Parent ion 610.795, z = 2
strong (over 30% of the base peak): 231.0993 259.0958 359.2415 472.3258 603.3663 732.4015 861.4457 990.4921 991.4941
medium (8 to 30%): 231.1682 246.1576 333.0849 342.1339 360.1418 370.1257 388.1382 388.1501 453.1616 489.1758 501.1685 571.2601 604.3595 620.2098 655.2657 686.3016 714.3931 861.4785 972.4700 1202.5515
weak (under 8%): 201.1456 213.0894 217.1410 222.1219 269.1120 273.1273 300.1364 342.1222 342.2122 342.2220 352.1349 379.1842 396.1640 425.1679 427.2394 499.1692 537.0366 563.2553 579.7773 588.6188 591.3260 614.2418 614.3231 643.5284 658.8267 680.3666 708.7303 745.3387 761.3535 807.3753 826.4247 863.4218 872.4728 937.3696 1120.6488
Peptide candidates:
#1 TEEEEMILAR - 99%
Modifications: none
Monoisotopic mass: 1219.5755 Da
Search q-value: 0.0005
Assignments:
- 732.4015: y_6
- 861.4457: y_7
- 991.4941: y_8 M+1
- 359.2415: y_3
- 990.4921: y_8
- 603.3663: y_5
- 472.3258: y_4
- 231.0993: b_2
- 714.3931: y_6-H2O
- 972.4700: y_8-H2O
- 360.1418: b_3
- 388.1382: EEE internal
- 342.1339: b_3-H2O
- 370.1257: EEE-H2O internal
- 246.1576: y_2
- 489.1758: b_4
- 342.2122: y_3-NH3
- 213.0894: b_2-H2O

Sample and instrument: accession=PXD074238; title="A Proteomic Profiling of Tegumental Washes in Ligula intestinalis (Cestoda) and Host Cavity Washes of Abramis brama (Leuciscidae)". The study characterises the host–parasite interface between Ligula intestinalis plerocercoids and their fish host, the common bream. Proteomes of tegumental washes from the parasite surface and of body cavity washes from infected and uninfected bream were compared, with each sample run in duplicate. Sample conditions: extract: PBS wash with protease inhibitors. Enzyme: trypsin. The mass spectrometer used for acquisition was timsTOF Pro.